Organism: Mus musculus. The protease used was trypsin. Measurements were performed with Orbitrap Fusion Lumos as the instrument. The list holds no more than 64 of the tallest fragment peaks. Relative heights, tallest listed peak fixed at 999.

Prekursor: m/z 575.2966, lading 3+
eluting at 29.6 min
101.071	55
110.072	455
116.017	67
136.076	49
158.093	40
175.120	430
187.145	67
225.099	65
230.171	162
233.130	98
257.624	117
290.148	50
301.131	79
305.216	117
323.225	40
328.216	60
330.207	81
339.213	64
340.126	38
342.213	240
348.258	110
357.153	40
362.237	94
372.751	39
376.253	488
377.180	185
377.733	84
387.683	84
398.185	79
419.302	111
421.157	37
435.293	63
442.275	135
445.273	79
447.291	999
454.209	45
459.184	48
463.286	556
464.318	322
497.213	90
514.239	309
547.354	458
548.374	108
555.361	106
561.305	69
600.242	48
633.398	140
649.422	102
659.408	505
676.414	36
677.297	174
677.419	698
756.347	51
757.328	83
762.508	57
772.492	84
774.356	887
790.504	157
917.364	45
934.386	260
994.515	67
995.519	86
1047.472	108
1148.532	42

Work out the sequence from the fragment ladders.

The precursor is at m/z 575.2966, its charge is 3+, and its neutral mass is 1722.868 Da.

y-ion ladder, read starting at the C-terminus, from H2O plus a proton (19.018):
y1 175.120: +156.102 = R
y2 290.148: +115.028 = D
y3 377.180: +87.032 = S
y4 514.239: +137.059 = H
y5 677.297: +163.058 = Y
y6 774.356: +97.059 = P
y7 934.386: +160.030 = C(+57.02)
y8 1047.472: +113.086 = L/I
The gap from the last y ion to the whole peptide (MH+) is 676.40, which corresponds to residues not identified by this step

Beginning at a proton (1.007), read the b ions from the N-terminus:
b1 362.237: +361.230 = G with the terminal +304.21
b2 463.286: +101.049 = T
b4 677.419: +214.133 = tentatively L/I + T, order unknown
b5 790.504: +113.085 = L/I

Combined: (tmtpro)-GT[214.133 Da]LC(cam)PYHSDR. These steps give only the mass of each gap. Mass does not tell L from I, so L stands for either.

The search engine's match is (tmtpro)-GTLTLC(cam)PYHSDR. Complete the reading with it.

- LT: calculated 214.132, observed 214.133
The whole peptide comes to 1722.868 Da, against 1722.868 measured.

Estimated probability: 0.99
Peak assignments: 110.07 Imm-H, 136.08 Imm-Y, 158.09 y1-NH3, 175.12 y1, 225.10 int. HS, 257.62 y4^2+, 290.15 y2, 301.13 int. YH, 305.22 cleaved tag, 340.13 int. HSD, 362.24 b1, 377.18 y3, 387.68 y6^2+, 398.19 int. PYH, 421.16 int. C(cam)PY, 435.29 a2, 445.27 b2-H2O, 459.18 y7-NH3^2+, 463.29 b2, 497.21 y4-NH3, 514.24 y4, 548.37 a3, 600.24 int. PYHSD, 649.42 a4, 659.41 b4-H2O, 677.30 y5, 677.42 b4, 756.35 y6-H2O, 757.33 y6-NH3, 762.51 a5, 772.49 b5-H2O, 774.36 y6, 790.50 b5, 917.36 y7-NH3, 934.39 y7, 1047.47 y8